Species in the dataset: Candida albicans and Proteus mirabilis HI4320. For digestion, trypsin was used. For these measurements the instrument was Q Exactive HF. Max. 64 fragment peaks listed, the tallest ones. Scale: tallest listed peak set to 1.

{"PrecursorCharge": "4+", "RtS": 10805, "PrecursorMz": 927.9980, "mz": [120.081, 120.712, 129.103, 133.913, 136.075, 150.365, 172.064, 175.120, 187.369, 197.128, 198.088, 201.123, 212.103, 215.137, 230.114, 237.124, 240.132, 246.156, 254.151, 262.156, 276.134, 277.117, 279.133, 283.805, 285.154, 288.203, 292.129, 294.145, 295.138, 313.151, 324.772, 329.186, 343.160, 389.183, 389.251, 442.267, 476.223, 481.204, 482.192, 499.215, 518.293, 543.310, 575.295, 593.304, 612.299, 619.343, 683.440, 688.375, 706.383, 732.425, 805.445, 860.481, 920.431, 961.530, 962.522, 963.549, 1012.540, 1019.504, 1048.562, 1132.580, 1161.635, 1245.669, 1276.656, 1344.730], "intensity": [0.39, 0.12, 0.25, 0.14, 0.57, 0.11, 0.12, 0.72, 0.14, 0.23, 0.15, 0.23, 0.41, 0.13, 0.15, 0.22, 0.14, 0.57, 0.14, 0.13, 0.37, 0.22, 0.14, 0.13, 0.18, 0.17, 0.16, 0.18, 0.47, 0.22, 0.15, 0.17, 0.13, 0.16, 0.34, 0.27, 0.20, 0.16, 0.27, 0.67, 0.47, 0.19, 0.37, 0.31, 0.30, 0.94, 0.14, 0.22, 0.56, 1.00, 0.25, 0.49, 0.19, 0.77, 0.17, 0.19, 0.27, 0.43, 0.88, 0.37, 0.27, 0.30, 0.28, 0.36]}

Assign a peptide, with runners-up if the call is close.
KEALTFDDVLLVPAHSTVLPNTADLSTQLTETIR
Match probability: 0.99

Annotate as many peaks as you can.
mz,ion
120.081,imm. F
175.120,y1
197.128,internal VP
201.123,internal TV
212.103,internal PN
215.137,internal LT
230.114,internal TQ
240.132,b2-H2O
288.203,y2
295.138,internal PNT-H2O
313.151,internal PNT
329.186,b3
389.251,y3
442.267,b4
499.215,internal PNTAD
518.293,y4
543.310,b5
593.304,internal PAHSTV
612.299,internal PNTADL
619.343,y5
732.425,y6
860.481,y7
920.431,b8
961.530,y8
1019.504,b9
1048.562,y9
1132.580,b10
1161.635,y10
1245.669,b11
1276.656,y11
1344.730,b12

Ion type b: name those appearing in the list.
b3, b4, b5, b8, b9, b10, b11 and b12.

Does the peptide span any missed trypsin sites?
Count: 1. Location: after K1.

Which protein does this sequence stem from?
Inosine-5'-monophosphate dehydrogenase (guaB, B4EY60, Proteus mirabilis), residues 6 to 39.